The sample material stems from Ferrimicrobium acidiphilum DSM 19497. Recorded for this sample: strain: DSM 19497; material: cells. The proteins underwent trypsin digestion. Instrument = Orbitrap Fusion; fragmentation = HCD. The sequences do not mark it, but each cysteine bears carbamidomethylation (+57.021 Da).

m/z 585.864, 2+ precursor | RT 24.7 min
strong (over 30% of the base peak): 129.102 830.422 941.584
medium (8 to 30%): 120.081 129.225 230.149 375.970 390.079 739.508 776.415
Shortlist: {"TKGPTVLVLSR": "60%"}
Explained peaks:
mz,ion
941.584,y9
230.149,b2